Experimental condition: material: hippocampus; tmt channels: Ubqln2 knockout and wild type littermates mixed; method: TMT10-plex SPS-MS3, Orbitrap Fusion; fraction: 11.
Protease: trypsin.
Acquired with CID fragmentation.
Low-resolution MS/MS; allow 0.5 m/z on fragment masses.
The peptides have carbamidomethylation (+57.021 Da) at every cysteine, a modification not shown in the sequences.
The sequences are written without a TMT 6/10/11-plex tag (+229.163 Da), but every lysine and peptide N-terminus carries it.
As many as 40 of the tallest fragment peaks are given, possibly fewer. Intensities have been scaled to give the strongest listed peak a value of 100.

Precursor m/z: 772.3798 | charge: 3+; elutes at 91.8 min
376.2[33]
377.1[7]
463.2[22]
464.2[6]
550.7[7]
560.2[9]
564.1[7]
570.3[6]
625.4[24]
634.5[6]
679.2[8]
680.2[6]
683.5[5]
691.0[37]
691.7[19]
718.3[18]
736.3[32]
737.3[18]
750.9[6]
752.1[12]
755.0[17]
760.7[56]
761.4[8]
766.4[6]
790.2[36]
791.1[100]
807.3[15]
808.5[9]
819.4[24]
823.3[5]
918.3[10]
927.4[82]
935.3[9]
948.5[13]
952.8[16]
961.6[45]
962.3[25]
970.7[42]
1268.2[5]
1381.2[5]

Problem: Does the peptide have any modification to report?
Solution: No modification to report.

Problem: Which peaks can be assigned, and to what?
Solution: 376.2 y1 +K, 463.2 y2 +S, 564.1 y3 +T, 679.2 y4 +D, 736.3 y5 +G, 807.3 y6 +A, 935.3 y7 +Q, 948.5 b6, 634.5 b9 2+ +TSM, 691.0 b10 2+ +I, 755.0 b11 2+ +Q, 790.2 b12 2+ +A, 819.4 b13 2+ +G, 970.7 b16 2+ +DTS, 718.3 y5-H2O, 961.6 b16-H2O 2+, 560.2 b8-H2O 2+ or b8-NH3 2+, 625.4 b9-H2O 2+ or y10-NH3 2+, 766.4 p-H2O 3+, 377.1 y1 isotope, 464.2 y2 isotope, 737.3 y5 isotope, 808.5 y6 isotope

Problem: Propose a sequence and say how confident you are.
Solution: CSNEEVTSMIQAGDTSK
Certainty: very strong

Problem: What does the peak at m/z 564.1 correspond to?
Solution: The peak at m/z 564.1 is the ion y3, which here means the last 3 residues (TSK), charge 1+.